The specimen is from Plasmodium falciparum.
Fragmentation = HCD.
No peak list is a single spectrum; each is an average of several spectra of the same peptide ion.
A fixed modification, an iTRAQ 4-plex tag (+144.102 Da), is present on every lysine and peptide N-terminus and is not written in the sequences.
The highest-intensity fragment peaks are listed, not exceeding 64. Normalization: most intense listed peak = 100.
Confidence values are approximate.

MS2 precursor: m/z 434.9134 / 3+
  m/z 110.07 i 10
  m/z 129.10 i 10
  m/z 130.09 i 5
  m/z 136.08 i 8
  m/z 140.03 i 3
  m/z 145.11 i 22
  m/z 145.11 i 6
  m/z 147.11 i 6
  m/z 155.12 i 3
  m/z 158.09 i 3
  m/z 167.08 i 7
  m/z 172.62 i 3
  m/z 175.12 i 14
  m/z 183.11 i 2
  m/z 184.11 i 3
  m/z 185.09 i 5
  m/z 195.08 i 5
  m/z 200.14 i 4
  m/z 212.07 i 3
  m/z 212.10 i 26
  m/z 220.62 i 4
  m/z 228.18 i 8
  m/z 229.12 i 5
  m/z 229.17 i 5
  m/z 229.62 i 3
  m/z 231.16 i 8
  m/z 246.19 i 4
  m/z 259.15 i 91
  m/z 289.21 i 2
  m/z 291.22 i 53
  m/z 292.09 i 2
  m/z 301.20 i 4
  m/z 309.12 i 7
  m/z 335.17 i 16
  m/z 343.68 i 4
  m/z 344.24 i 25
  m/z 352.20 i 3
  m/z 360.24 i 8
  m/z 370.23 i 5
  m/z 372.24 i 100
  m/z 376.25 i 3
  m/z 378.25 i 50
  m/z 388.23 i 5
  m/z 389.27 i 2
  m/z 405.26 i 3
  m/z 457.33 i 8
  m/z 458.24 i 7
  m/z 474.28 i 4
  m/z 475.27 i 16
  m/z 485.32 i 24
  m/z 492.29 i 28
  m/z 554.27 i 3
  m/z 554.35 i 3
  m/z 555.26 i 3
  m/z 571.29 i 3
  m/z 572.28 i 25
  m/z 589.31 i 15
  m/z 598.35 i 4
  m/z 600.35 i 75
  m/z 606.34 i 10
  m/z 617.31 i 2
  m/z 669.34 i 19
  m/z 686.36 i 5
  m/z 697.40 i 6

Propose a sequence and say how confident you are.
NIIDPNNSK, almost certain

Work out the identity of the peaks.
y1 = 291.22, y2 = 378.25, y3 = 492.29, y4 = 606.34, y5 2+ = 352.20, b1 = 259.15, b2 = 372.24, b3 = 485.32, b4 = 600.35, y2-H2O = 360.24, y3-H2O = 474.28, y3-NH3 = 475.27, y4-NH3 = 589.31, y5-NH3 = 686.36, y5-NH3 2+ = 343.68, a1 = 231.16, a2 = 344.24, a3 = 457.33, int(PN-CO) = 184.11, int(PN) = 212.10, int(ID) = 229.12, tag ion = 145.11

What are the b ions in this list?
b1, b2, b3 and b4.

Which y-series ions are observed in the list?
y1, y2, y3, y4 and y5.